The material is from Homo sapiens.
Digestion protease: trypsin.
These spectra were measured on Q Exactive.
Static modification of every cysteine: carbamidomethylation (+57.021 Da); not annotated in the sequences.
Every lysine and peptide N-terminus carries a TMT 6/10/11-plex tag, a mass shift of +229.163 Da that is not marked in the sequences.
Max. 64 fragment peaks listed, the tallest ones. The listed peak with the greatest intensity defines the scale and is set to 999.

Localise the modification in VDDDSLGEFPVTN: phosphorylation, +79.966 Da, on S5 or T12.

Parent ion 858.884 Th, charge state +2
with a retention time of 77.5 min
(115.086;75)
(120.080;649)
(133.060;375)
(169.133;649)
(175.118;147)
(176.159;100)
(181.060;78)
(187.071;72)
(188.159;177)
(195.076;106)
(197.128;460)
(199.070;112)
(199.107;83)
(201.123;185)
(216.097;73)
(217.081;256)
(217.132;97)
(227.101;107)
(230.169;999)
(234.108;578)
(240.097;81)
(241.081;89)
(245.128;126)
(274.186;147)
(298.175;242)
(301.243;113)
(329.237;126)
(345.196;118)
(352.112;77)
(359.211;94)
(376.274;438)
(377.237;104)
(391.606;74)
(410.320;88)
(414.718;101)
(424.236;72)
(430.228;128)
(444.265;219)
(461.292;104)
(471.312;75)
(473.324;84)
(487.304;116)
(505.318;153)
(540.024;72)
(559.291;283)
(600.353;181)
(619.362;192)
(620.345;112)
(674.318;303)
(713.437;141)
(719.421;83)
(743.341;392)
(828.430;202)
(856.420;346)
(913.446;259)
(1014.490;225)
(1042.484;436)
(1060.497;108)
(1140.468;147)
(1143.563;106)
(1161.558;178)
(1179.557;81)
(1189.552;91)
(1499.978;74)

When tested against y(2) at 234.108 and y(4) at 430.228, the placement at S5 holds and the placement at T12 does not. The modification is assigned to S5: VDDDS[Phospho]LGEFPVTN.

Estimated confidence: 99%
Ion assignments: 120.080 Imm-F, 133.060 y(1), 216.097 y(2)-H2O, 217.081 y(2)-NH3, 230.169 tag ion, 234.108 y(2), 298.175 internal PVT, 301.243 a(1), 329.237 b(1), 430.228 y(4), 444.265 b(2), 559.291 b(3), 674.318 b(4), 743.341 b(5)-H3PO4, 856.420 b(6)-H3PO4, 913.446 b(7)-H3PO4, 1042.484 b(8)-H3PO4, 1060.497 y(10)-H3PO4, 1140.468 b(8), 1189.552 b(9)-H3PO4